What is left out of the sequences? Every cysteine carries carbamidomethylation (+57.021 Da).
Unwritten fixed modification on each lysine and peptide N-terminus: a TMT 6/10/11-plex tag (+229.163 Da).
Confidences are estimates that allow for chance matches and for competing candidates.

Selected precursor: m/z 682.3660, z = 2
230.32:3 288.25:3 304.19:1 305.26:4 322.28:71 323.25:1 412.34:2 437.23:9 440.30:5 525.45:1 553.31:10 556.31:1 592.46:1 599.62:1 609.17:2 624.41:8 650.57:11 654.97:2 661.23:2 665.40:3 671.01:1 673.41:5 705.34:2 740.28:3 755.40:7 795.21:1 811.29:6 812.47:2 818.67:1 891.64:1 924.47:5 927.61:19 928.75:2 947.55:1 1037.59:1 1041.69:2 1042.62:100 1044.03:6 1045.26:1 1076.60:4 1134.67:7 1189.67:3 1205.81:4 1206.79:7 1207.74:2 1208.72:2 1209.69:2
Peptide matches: {"PLLAMGDDFR": 0.99}
Molecular formula: C58[13C]4H99N14[15N]O17S
Mass error: +0.4 ppm
Matched intensity: 75%
Backbone bonds with an ion: 7 of 9
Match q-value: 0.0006
Peak annotations:
322.28,y(2)
437.23,y(3)
609.17,y(5)
740.28,y(6)
811.29,y(7)
924.47,y(8)
440.30,b(2)
553.31,b(3)
624.41,b(4)
755.40,b(5)
927.61,b(7)
1042.62,b(8)
1189.67,b(9)
673.41,parent-H2O 2+
928.75,b(7) isotope

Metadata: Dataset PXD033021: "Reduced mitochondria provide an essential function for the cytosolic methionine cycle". Taxon: Paratrimastix pyriformis. The protein sample was treated with trypsin for digestion. The spectra come from Orbitrap Fusion, and fragmentation was by CID. Fragment m/z values are accurate only to about 0.5.